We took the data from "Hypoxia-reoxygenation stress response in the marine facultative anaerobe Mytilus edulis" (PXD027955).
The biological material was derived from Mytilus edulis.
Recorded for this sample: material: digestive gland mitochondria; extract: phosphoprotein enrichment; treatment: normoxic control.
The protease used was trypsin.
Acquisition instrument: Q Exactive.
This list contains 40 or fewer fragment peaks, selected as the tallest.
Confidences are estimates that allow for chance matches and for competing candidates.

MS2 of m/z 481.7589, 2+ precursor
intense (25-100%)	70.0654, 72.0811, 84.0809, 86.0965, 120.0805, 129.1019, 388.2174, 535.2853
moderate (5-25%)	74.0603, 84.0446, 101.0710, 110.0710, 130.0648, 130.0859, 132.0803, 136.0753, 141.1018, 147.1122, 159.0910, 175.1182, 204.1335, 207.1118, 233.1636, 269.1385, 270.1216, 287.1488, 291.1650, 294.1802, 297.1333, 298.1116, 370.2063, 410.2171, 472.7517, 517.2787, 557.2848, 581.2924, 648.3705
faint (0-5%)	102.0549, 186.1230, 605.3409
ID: QWIFPSGK
Confidence: high, 99%
Other contenders: n/a
Mods: none
Monoisotopic mass: 961.5022 Da
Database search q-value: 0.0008
Observed mass: 961.503 Da
Marked peaks:
70.07 immonium P
84.04 immonium Q-17
84.08 immonium K-17
86.10 immonium L/I
101.07 a1
120.08 immonium F
129.10 y1-18
130.09 y1-17
147.11 y1
159.09 immonium W
186.12 y2-18
204.13 y2
287.15 a2
291.17 y3
297.13 b2-18
370.21 y4-18
388.22 y4
410.22 b3-18
472.75 precursor-18(2+)
517.28 y5-18
535.29 y5
557.28 b4-18
648.37 y6